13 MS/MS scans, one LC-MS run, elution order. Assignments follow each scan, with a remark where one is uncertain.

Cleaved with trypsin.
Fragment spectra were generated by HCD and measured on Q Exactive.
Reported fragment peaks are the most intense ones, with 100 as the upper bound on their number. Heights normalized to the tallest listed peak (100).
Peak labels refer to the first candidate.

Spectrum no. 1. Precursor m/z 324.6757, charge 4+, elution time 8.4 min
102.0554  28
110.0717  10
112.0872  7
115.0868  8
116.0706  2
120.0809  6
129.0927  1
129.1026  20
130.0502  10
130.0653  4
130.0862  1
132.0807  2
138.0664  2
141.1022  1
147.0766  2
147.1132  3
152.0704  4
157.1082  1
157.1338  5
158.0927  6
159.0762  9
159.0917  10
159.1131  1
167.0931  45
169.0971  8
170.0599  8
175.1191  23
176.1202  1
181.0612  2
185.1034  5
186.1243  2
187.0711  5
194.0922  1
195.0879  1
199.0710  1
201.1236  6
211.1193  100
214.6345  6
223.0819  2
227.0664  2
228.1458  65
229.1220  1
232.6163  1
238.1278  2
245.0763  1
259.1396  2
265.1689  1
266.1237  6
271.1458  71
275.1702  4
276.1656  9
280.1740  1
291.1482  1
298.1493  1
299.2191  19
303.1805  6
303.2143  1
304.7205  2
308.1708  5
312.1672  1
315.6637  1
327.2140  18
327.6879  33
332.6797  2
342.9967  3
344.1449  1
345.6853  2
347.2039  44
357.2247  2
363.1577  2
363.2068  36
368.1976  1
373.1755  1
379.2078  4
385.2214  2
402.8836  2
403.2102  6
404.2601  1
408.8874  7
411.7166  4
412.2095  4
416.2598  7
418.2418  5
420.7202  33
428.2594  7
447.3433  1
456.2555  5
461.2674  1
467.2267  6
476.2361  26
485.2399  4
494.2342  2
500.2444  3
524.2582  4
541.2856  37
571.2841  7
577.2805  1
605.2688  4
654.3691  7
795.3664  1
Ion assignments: 175.1191 is y1 +R, 276.1656 is y2 +T, 347.2039 is y3 +A, 541.2856 is y4 +H(cam), 271.1458 is y4(2+), 654.3691 is y5 +L, 327.6879 is y5(2+), 363.2068 is y6(2+) +A, 420.7202 is y7(2+) +D, 485.2399 is y8(2+) +E, 408.8874 is y10(3+) +RV, 228.1458 is b2 +AR, 327.2140 is b3 +V, 456.2555 is b4 +E, 571.2841 is b5 +D, 157.1082 is y1-18, 158.0927 is y1-17, 259.1396 is y2-17, 524.2582 is y4-17, 411.7166 is y7-18(2+), 412.2095 is y7-17(2+), 476.2361 is y8-18(2+), 211.1193 is b2-17, 299.2191 is a3, 428.2594 is a4, 159.0762 is internal DA-28, 187.0711 is internal DA, 227.0664 is internal ED-18, 238.1278 is internal H(cam)A-28, 245.0763 is internal ED, 266.1237 is internal H(cam)A, 308.1708 is internal LH(cam), 344.1449 is internal VED, 379.2078 is internal ALH(cam), 385.2214 is internal RVE, 494.2342 is internal DALH(cam), 500.2444 is internal RVED, 102.0554 is imm E, 110.0717 is imm H, 112.0872 is imm R-17, 176.1202 is y1+i
Top candidate: ARVEDALH(cam)ATR
How sure: probable
Molecular formula: C53H90N20O18
Calculated mass: 1294.6742 Da
Matched intensity: 73%
Precursor neutral mass: 1294.674 Da
Residues whose order the peaks leave open: none

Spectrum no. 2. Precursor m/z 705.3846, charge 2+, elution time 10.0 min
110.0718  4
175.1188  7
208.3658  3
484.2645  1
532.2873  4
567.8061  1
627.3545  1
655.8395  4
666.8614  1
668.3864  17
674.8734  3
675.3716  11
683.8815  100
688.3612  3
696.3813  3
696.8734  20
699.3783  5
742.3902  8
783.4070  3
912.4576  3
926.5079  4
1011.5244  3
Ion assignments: 175.1188 is y1 +R, 484.2645 is y4 +HAT, 668.3864 is y6 +AL, 783.4070 is y7 +D, 912.4576 is y8 +E, 1011.5244 is y9 +V, 627.3545 is b5, 742.3902 is b6 +D, 926.5079 is b8 +AL, 532.2873 is b9(2+) +H, 567.8061 is b10(2+) +A, 696.3813 is precursor-18(2+), 696.8734 is precursor-17(2+), 110.0718 is imm H
Top candidate: (carb)-KARVEDALHATR
How sure: possible
Other possibilities: K(carb)ARVEDALHATR [unlikely]
Precursor neutral mass: 1408.755 Da

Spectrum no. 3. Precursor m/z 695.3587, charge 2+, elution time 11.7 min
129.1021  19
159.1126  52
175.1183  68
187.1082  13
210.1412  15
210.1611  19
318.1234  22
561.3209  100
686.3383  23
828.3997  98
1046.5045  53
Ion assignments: 175.1183 is y1 +R, 561.3209 is y4 +LLC(cam), 1046.5045 is y10, 187.1082 is b2 +SV, 828.3997 is b9, 318.1234 is y2-17, 159.1126 is a2, 686.3383 is precursor-17(2+)
Top candidate: SVRGGAQGDLLC(cam)R with an M+1 precursor
How sure: probable
Molecular formula: C55H97N21O19S
Calculated mass: 1387.6990 Da
Matched intensity: 89%
Precursor neutral mass: 1388.703 Da (M+1 peak)
Residues whose order the peaks leave open: S1-V2, G4-D9, L10-C12

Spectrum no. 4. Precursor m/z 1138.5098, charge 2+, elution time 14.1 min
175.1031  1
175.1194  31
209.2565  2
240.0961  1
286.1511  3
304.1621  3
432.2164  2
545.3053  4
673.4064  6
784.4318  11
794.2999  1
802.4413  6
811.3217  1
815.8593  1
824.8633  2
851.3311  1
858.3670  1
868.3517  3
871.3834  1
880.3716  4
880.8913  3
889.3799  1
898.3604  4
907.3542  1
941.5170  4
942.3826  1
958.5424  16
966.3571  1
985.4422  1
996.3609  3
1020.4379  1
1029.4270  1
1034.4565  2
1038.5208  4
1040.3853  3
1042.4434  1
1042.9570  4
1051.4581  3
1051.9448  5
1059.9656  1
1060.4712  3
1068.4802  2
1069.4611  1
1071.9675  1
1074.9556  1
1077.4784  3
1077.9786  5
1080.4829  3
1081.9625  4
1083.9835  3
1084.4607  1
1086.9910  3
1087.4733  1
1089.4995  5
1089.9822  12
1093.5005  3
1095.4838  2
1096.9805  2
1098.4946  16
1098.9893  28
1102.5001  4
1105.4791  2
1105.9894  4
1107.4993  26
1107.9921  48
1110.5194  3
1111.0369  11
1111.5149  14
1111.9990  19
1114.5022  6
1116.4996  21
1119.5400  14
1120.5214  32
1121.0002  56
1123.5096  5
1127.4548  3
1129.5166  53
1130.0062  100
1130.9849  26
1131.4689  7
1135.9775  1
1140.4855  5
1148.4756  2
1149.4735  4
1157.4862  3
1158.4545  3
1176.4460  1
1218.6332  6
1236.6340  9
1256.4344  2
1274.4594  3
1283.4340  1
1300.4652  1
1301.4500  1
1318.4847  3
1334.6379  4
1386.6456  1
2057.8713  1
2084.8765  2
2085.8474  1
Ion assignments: no assignments
Top candidate: no reliable match
Precursor neutral mass: 2275.005 Da

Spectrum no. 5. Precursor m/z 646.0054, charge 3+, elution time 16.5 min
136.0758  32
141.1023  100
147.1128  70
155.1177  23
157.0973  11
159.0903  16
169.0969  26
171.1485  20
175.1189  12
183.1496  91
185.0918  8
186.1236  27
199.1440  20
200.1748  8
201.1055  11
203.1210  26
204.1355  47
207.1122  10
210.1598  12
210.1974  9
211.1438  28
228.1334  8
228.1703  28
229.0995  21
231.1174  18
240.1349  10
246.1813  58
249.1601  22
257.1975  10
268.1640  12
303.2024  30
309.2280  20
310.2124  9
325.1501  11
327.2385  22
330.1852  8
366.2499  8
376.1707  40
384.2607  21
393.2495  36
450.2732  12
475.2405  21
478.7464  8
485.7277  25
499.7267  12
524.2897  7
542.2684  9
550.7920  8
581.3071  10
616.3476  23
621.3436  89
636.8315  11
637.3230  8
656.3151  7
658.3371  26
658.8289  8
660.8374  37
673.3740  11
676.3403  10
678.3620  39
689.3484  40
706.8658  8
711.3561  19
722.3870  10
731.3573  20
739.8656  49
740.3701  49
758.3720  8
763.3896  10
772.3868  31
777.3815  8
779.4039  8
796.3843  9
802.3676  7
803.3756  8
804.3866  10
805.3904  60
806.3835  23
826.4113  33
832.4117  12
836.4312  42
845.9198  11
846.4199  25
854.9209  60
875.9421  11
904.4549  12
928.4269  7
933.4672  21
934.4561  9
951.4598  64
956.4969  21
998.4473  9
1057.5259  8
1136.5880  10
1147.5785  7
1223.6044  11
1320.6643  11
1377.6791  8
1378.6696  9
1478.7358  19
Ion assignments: 147.1128 is y1 +K, 246.1813 is y2 +V, 393.2495 is y3 +F, 524.2897 is y4 +M, 621.3436 is y5 +P, 722.3870 is y6 +T, 836.4312 is y7 +N, 951.4598 is y8 +D, 1136.5880 is y9 +K(cam), 1223.6044 is y10 +S, 1320.6643 is y11 +P, 660.8374 is y11(2+), 1377.6791 is y12 +G, 689.3484 is y12(2+), 1478.7358 is y13 +T, 739.8656 is y13(2+), 805.3904 is y14(2+) +M, 854.9209 is y15(2+) +V, 904.4549 is y16(2+) +V, 228.1703 is b2 +KV, 327.2385 is b3 +V, 616.3476 is b6 +MTG, 550.7920 is b10(2+), 658.3371 is b12(2+) +NT, 706.8658 is b13(2+) +P, 772.3868 is b14(2+) +M, 845.9198 is b15(2+) +F, 731.3573 is y13-17(2+), 796.3843 is y14-18(2+), 846.4199 is y15-17(2+), 210.1598 is b2-18, 211.1438 is b2-17, 309.2280 is b3-18, 310.2124 is b3-17, 155.1177 is b3-18(2+), 763.3896 is b14-18(2+), 200.1748 is a2, 157.0973 is internal PS-28, 171.1485 is internal VV-28, 185.0918 is internal PS, 199.1440 is internal VV, 201.1055 is internal PM-28, 203.1210 is internal VM-28, 229.0995 is internal PM, 231.1174 is internal VM, 330.1852 is internal VVM, 376.1707 is internal PMF, 475.2405 is internal PMFV, 740.3701 is y13(2+)+i
Top candidate: KVVMTGPSK(cam)DNTPMFVK
How sure: probable
Molecular formula: C85H142N22O25S2
Calculated mass: 1934.9958 Da
Matched intensity: 58%
Precursor neutral mass: 1934.994 Da
Residues whose order the peaks leave open: none

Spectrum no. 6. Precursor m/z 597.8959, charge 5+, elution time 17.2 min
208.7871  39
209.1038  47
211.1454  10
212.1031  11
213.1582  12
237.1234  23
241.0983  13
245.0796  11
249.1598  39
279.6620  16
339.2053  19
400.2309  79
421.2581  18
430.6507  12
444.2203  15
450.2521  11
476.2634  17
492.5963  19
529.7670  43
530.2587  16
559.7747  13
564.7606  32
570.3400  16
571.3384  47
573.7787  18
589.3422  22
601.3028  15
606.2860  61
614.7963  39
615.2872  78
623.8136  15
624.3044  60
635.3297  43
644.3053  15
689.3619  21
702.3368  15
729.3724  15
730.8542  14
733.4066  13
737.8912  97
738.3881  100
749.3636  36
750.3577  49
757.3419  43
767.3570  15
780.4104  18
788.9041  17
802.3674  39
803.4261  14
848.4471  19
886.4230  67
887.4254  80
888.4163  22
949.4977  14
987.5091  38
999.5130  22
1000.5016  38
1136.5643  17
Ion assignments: 450.2521 is y4, 635.3297 is y6 +GQ, 749.3636 is y7 +N, 886.4230 is y8 +H, 999.5130 is y9 +I, 1136.5643 is y10 +H, 689.3619 is y12(2+) +LQ, 737.8912 is y13(2+) +P, 209.1038 is b2 +HA, 421.2581 is b4 +VI, 279.6620 is b5(2+) +H, 444.2203 is b8(2+) +NQS, 530.2587 is b10(2+) +N(deam)G, 573.7787 is b11(2+) +S, 624.3044 is y11-17(2+), 729.3724 is y13-17(2+), 564.7606 is b11-18(2+), 615.2872 is b12-18(2+), 339.2053 is internal PLQ, 476.2634 is internal PLQH, 738.3881 is y13(2+)+i
Top candidate: HAVIHNQSN(deam)GSTYTPLQHIHNGQGAFR
How sure: likely
Other possibilities: HAVIHNQSNGSTYTPLQHIHN(deam)GQGAFR [unlikely]; HAVIHN(deam)QSNGSTYTPLQHIHNGQGAFR [unlikely]
Precursor neutral mass: 2984.443 Da

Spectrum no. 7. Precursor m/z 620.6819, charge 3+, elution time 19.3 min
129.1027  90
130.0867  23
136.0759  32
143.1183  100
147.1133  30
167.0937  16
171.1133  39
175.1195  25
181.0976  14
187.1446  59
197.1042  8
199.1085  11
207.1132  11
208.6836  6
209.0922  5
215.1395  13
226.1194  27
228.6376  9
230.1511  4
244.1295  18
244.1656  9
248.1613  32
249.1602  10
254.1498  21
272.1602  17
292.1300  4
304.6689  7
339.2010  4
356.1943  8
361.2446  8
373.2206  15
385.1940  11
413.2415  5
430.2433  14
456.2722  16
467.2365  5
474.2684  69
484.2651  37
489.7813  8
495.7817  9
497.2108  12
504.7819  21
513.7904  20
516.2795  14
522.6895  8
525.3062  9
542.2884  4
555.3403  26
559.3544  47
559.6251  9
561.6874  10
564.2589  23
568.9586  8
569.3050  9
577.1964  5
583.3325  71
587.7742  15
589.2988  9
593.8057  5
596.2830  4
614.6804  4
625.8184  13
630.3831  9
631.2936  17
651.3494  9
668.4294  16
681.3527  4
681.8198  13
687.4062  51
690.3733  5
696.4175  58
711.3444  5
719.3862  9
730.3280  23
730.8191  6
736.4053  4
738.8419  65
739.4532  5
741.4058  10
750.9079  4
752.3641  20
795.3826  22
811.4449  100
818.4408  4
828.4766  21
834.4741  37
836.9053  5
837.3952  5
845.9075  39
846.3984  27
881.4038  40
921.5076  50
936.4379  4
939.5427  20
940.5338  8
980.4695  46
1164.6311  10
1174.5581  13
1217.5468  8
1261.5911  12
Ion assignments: 147.1133 is y1 +K, 248.1613 is y2 +T, 361.2446 is y3 +I, 630.3831 is y6 +APT, 687.4062 is y7 +G, 834.4741 is y8 +F, 921.5076 is y9 +S, 525.3062 is y10(2+) +K, 1164.6311 is y11 +D, 385.1940 is b3 +(cam)-GRN, 484.2651 is b4 +V, 583.3325 is b5 +V, 696.4175 is b6 +L, 811.4449 is b7 +D, 939.5427 is b8 +K, 513.7904 is b9(2+) +S, 651.3494 is b12(2+) +FGA, 129.1027 is y1-18, 130.0867 is y1-17, 230.1511 is y2-18, 467.2365 is b4-17, 504.7819 is b9-18(2+), 741.4058 is b14-18(2+), 456.2722 is a4, 555.3403 is a5, 614.6804 is precursor-18(3+), 226.1194 is internal GAP, 292.1300 is internal SFG, 413.2415 is internal PTIT
Top candidate: (cam)-GRNVVLDKSFGAPTITK
How sure: possible
Precursor neutral mass: 1859.024 Da

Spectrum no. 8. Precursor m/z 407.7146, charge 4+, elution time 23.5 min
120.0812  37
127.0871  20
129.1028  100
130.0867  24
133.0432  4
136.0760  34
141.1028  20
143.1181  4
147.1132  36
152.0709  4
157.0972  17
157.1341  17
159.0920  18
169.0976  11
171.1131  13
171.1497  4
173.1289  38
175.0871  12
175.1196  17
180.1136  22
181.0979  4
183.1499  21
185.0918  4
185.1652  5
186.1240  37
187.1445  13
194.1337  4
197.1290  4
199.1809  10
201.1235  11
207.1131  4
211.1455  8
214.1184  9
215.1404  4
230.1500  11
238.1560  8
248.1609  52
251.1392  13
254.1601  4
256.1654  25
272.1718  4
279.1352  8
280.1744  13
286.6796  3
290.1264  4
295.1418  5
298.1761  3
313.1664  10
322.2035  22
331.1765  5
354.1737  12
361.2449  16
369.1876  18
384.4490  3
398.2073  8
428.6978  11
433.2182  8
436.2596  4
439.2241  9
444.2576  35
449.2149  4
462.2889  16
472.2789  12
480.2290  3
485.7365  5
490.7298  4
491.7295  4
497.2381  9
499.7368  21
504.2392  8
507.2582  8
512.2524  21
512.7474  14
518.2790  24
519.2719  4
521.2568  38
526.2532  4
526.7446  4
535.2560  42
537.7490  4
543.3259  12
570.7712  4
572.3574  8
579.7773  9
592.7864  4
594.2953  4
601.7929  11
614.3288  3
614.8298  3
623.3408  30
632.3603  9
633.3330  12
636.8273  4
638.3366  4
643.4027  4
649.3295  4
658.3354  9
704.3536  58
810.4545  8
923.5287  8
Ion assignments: 147.1132 is y1 +K, 248.1609 is y2 +T, 361.2449 is y3 +I, 462.2889 is y4 +T, 280.1744 is y5(2+) +P, 601.7929 is y11(2+), 658.3354 is y12(2+) +L, 439.2241 is y12(3+), 214.1184 is b2 +NV, 354.1737 is b6(2+), 499.7368 is b9(2+) +SFG, 535.2560 is b10(2+) +A, 129.1028 is y1-18, 130.0867 is y1-17, 230.1500 is y2-18, 592.7864 is y11-18(2+), 649.3295 is y12-18(2+), 490.7298 is b9-18(2+), 526.2532 is b10-18(2+), 526.7446 is b10-17(2+), 186.1240 is a2, 120.0812 is imm F
Top candidate: NVVLDKSFGAPTITK and a calcium ion in place of two protons (+37.947 Da), position not fixed by the fragments
How sure: probable
Precursor neutral mass: 1626.829 Da

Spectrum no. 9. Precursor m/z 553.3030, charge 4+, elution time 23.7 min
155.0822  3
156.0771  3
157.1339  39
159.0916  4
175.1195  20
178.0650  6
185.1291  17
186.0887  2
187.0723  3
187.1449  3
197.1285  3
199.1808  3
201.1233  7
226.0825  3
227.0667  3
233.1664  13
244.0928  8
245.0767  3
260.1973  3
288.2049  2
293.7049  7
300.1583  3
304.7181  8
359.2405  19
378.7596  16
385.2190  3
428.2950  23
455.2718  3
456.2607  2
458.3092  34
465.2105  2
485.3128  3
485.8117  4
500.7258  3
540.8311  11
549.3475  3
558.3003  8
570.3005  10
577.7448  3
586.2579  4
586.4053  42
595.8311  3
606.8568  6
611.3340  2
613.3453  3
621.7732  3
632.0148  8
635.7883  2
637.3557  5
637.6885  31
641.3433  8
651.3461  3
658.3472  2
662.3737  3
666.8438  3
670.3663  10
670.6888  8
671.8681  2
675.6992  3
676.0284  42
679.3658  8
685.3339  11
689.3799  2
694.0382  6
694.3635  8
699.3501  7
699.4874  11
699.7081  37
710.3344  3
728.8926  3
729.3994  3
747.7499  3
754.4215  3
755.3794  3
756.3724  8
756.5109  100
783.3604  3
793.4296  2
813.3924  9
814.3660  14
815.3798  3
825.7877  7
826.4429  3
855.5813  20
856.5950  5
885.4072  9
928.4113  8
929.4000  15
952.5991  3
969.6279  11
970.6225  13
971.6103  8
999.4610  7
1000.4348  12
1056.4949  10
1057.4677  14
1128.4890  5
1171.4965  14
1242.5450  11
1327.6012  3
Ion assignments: 175.1195 is y1 +R, 288.2049 is y2 +L, 359.2405 is y3 +A, 458.3092 is y4 +V, 586.4053 is y5 +K, 293.7049 is y5(2+), 699.4874 is y6 +I, 756.5109 is y7 +G, 378.7596 is y7(2+), 855.5813 is y8 +V, 428.2950 is y8(2+), 969.6279 is y9 +N, 485.3128 is y9(2+), 549.3475 is y10(2+) +Q, 606.8568 is y11(2+) +D, 728.8926 is y13(2+) +N(deam)E, 637.6885 is y17(3+), 676.0284 is y18(3+) +D, 699.7081 is y19(3+) +A, 185.1291 is b2 +LA, 300.1583 is b3 +D, 754.4215 is b7, 679.3658 is b19(3+), 952.5991 is y9-17, 540.8311 is y10-17(2+), 662.3737 is y12-18(2+), 157.1339 is a2, 186.0887 is internal GQ, 187.0723 is internal AD, 227.0667 is internal N(deam)E-18, 244.0928 is internal QN(deam), 245.0767 is internal N(deam)E, 385.2190 is internal DLR, 455.2718 is internal LRGQ, 456.2607 is internal ADLR, 729.3994 is y13(2+)+i, 970.6225 is y9+i
Top candidate: LADLRGQN(deam)EDQNVGIKVALR
How sure: probable
Molecular formula: C93H160N30O32
Calculated mass: 2209.1815 Da
Matched intensity: 60%
Precursor neutral mass: 2209.183 Da
Residues whose order the peaks leave open: L4-Q7, N8-E9

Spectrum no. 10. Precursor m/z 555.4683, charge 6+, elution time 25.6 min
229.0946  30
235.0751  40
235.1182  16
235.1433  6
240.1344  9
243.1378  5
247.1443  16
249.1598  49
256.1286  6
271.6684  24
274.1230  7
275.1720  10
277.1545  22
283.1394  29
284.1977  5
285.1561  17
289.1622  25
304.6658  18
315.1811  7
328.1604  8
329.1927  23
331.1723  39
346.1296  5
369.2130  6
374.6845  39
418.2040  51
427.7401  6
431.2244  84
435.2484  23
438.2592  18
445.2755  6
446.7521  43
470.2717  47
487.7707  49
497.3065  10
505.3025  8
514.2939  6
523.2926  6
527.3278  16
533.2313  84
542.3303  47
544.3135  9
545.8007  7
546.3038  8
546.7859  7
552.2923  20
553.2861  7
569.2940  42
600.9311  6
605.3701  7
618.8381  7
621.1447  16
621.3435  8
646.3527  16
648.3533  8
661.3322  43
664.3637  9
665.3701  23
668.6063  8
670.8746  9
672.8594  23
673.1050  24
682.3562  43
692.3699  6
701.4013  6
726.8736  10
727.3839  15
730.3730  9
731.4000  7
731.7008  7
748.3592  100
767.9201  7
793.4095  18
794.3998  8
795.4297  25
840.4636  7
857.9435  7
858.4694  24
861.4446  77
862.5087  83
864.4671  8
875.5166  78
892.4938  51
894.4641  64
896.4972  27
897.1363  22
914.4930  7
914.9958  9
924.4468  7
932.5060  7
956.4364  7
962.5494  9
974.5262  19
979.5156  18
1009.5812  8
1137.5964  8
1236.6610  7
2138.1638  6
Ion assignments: 289.1622 is y3 +GGR, 418.2040 is y4 +E, 533.2313 is y5 +D, 661.3322 is y6 +K, 331.1723 is y6(2+), 748.3592 is y7 +S, 374.6845 is y7(2+), 861.4446 is y8 +L, 431.2244 is y8(2+), 974.5262 is y9 +I, 487.7707 is y9(2+), 1137.5964 is y10 +Y, 569.2940 is y10(2+), 1236.6610 is y11 +V, 618.8381 is y11(2+), 726.8736 is y13(2+) +SE, 979.5156 is y17(2+), 864.4671 is y23(3+), 229.0946 is b2 +(carb)-GQ, 328.1604 is b3 +V, 369.2130 is b7(2+), 932.5060 is b25(3+), 256.1286 is internal PGT, 284.1977 is internal VLA, 497.3065 is internal PGTIK
Top candidate: (carb)-GQVLAKPGTIKPHTKFESEVYILSKDEGGR
How sure: unlikely
Precursor neutral mass: 3326.766 Da

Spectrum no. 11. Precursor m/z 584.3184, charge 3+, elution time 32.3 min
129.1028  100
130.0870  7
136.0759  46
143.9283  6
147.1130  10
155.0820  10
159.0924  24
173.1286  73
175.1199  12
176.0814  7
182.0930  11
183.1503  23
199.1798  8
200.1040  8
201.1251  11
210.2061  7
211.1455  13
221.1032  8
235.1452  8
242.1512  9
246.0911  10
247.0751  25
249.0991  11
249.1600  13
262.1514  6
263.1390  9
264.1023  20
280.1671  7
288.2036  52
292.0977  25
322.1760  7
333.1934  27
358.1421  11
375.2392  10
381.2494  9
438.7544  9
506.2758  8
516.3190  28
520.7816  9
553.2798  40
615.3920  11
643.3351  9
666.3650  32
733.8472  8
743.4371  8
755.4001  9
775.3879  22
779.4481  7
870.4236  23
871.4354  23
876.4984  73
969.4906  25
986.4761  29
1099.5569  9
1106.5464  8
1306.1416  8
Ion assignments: 175.1199 is y1 +R, 262.1514 is y2 +S, 506.2758 is y4 +ML, 643.3351 is y5 +H, 986.4761 is y8 +DEV, 1099.5569 is y9 +I, 375.2392 is b3 +FKV, 136.0759 is imm Y
Top candidate: FKVYLIDEVHMLSR with an M+1 precursor
How sure: probable
Molecular formula: C81H128N20O21S
Calculated mass: 1748.9284 Da
Matched intensity: 12%
Precursor neutral mass: 1749.933 Da (M+1 peak)
Residues whose order the peaks leave open: F1-V3, Y4-L5, D7-V9, M11-L12

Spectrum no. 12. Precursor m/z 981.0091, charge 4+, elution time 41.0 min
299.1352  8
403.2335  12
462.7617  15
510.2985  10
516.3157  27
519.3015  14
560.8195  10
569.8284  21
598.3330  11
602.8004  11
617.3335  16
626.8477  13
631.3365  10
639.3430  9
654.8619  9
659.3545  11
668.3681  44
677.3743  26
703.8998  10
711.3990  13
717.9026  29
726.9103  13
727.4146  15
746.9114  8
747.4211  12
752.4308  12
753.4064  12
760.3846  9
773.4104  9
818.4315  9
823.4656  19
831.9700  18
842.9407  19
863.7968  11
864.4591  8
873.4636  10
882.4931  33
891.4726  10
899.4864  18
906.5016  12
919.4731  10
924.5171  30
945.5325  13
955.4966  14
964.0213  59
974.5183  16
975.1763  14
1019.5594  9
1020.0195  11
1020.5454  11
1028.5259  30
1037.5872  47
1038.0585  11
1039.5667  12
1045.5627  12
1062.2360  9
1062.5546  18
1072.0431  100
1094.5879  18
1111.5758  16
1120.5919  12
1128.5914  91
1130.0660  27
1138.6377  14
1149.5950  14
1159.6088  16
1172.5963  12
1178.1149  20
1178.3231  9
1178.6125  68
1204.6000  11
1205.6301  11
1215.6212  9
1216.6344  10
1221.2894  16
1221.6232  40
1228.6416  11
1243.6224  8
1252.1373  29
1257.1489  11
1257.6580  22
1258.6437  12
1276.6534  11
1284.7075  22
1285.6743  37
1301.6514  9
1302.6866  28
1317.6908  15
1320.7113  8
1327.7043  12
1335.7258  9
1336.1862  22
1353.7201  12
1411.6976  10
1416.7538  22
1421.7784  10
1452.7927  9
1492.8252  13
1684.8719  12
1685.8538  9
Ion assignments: 1284.7075 is y11, 1421.7784 is y12 +H, 711.3990 is y12(2+), 1492.8252 is y13 +A, 746.9114 is y13(2+), 831.9700 is y15(2+) +GI, 882.4931 is y16(2+) +T, 964.0213 is y17(2+) +Y, 1094.5879 is y19(2+) +NF, 1252.1373 is y22(2+) +GEE, 1301.6514 is y23(2+) +V, 1062.2360 is y28(3+), 1221.2894 is y32(3+), 1204.6000 is b11, 602.8004 is b11(2+), 1317.6908 is b12 +L, 659.3545 is b12(2+), 1416.7538 is b13 +V, 823.4656 is y15-17(2+), 955.4966 is y17-17(2+), 1243.6224 is y22-17(2+), 1221.6232 is y32(3+)+i
Top candidate: ASVESNFALRELVGEENFYTGIAHGEQERLQLALK with an M+2 precursor
How sure: probable
Molecular formula: C173H272N48O56
Calculated mass: 3917.9912 Da
Matched intensity: 23%
Precursor neutral mass: 3920.007 Da (M+2 peak)
Residues whose order the peaks leave open: A1-V3, E4-F7, A8-E11, G14-E16, N17-F18, G21-I22, G25-K35

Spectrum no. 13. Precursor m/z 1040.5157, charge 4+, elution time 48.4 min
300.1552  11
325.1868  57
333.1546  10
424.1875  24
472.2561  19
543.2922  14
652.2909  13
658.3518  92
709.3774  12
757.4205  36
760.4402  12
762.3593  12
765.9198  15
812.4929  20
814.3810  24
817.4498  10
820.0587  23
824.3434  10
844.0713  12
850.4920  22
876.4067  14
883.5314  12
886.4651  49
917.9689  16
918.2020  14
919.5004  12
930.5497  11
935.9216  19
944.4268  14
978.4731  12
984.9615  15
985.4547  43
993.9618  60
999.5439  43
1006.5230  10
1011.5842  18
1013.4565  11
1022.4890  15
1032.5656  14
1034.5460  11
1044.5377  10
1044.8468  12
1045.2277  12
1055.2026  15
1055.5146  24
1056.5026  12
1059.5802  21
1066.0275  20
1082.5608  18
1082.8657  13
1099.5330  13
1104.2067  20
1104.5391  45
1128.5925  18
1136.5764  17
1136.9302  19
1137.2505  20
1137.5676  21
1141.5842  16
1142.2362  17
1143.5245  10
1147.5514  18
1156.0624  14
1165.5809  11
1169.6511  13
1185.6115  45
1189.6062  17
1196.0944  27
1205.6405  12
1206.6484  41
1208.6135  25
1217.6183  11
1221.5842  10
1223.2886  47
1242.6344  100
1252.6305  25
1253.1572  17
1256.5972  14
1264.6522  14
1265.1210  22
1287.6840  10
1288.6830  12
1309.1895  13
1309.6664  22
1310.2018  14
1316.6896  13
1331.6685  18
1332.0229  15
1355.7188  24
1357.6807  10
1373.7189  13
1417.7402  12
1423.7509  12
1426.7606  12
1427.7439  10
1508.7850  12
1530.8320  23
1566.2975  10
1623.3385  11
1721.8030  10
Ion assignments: 658.3518 is y6, 757.4205 is y7 +V, 886.4651 is y8 +E, 999.5439 is y9 +I, 1128.5925 is y10 +E, 1185.6115 is y11 +G, 1242.6344 is y12 +G, 1355.7188 is y13 +L, 1426.7606 is y14 +A, 944.4268 is b15(2+), 993.9618 is b16(2+) +V, 1156.0624 is b19(2+) +PIN, 820.0587 is b20(3+) +F, 543.2922 is y5-18, 935.9216 is b15-17(2+), 984.9615 is b16-18(2+), 985.4547 is b16-17(2+), 1256.5972 is b21-17(2+), 300.1552 is internal GEI, 325.1868 is internal PIN, 333.1546 is internal NFA, 472.2561 is internal PINF
Top candidate: QHPIFEREGNNLYC(cam)EVPINFAMAALGGEIEVPTLDGR with an M+2 precursor
How sure: probable
Molecular formula: C183H282N50O57S2
Calculated mass: 4156.0146 Da
Matched intensity: 37%
Precursor neutral mass: 4158.034 Da (M+2 peak)
Residues whose order the peaks leave open: Q1-E15, P17-N19, A21-A23, P32-R37